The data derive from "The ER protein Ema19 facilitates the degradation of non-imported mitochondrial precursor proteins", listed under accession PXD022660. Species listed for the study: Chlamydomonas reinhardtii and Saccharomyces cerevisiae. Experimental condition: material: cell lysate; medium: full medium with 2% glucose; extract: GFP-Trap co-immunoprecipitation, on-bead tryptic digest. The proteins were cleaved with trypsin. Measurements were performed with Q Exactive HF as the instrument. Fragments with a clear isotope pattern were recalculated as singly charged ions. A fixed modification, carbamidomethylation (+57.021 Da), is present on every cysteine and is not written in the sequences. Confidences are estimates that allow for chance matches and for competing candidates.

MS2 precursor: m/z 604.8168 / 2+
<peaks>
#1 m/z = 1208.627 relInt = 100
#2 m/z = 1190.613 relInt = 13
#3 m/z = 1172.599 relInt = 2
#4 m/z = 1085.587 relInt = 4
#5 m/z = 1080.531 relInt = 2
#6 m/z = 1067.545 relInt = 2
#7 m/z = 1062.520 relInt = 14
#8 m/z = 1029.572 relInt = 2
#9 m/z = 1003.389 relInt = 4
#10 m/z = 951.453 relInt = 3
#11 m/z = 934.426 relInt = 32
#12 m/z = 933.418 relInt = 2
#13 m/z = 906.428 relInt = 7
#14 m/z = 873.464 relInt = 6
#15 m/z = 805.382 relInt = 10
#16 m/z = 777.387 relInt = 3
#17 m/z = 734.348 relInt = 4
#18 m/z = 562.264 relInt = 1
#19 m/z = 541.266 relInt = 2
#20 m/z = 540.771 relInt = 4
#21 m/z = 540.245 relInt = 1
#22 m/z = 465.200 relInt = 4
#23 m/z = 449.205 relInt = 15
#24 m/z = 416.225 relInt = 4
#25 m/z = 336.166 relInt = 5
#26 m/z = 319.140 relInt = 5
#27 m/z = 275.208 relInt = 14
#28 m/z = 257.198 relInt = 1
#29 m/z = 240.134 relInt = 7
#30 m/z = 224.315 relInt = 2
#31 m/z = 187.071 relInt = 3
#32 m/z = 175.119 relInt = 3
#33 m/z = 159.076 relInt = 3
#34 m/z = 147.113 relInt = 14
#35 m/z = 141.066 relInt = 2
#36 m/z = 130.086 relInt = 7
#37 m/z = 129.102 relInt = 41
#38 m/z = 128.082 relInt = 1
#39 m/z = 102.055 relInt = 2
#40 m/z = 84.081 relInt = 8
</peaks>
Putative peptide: unidentified